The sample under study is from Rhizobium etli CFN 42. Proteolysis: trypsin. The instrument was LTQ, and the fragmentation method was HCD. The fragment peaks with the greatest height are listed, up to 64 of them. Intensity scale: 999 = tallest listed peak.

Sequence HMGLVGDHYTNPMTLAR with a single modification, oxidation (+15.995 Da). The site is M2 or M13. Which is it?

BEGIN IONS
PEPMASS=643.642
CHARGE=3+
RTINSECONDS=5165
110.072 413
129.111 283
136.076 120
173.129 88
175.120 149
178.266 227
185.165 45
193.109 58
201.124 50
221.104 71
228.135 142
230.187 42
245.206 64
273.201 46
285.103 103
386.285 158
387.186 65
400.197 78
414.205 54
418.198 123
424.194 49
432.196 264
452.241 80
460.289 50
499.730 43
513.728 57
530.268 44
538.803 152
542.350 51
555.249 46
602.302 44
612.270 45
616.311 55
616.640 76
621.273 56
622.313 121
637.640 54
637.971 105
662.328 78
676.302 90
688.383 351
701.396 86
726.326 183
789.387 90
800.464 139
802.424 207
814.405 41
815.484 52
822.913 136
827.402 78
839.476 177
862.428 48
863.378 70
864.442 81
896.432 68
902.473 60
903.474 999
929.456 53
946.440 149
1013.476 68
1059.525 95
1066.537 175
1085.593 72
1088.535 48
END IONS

b(8)++ at 432.196, y(6)+ at 688.383 and y(8)+ at 903.474 will fit M2 but will not fit M13. It is on M2, making the peptide HM[Oxidation]GLVGDHYTNPMTLAR.

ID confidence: high
Fragment assignments:
| m/z | ion |
|---|---|
| 175.120 | y(1)+ |
| 460.289 | y(4)+ |
| 688.383 | y(6)+ |
| 802.424 | y(7)+ |
| 903.474 | y(8)+ |
| 452.241 | y(8)++ |
| 1066.537 | y(9)+ |
| 602.302 | y(10)++ |
| 822.913 | y(15)++ |
| 896.432 | y(16)++ |
| 285.103 | b(2)+ |
| 726.326 | b(7)+ |
| 863.378 | b(8)+ |
| 432.196 | b(8)++ |
| 513.728 | b(9)++ |
| 621.273 | b(11)++ |
| 814.405 | y(15)-NH3++ |
| 221.104 | b(2)-CH4SO+ |
| 662.328 | b(7)-CH4SO+ |
| 555.249 | b(10)-H2O++ |
| 612.270 | b(11)-H2O++ |
| 622.313 | prec-CH4SO+++ |
| 637.640 | prec-H2O+++ |
| 637.971 | prec-NH3+++ |
| 110.072 | H immonium |
| 136.076 | Y immonium |
Another precursor seems to contribute: TVDAVVATSGPIR (2+), giving b(2)+ 201.124, b(4)+ 387.186, y(7)+ 701.396, y(8)+ 800.464, y(11)+ 1085.593